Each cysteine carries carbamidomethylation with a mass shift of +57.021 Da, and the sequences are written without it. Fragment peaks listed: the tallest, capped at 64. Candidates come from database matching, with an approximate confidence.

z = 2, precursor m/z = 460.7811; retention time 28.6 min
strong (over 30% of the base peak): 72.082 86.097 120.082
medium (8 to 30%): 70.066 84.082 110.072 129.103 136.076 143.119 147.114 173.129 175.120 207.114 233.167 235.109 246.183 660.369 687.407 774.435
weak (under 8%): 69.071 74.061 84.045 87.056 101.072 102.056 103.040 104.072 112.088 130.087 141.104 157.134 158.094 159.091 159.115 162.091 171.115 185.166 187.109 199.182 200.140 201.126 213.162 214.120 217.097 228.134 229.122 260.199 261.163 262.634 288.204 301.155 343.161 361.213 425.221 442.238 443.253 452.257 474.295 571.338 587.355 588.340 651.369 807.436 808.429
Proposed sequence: no reliable match

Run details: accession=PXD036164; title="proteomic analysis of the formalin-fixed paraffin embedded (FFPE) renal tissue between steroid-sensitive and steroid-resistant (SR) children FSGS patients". Source organism: Homo sapiens. Sample details: material: kidney biopsy, formalin-fixed paraffin-embedded; clinical group: focal segmental glomerulosclerosis (children). The digestion used trypsin. Instrument and fragmentation method: Q Exactive HF, HCD.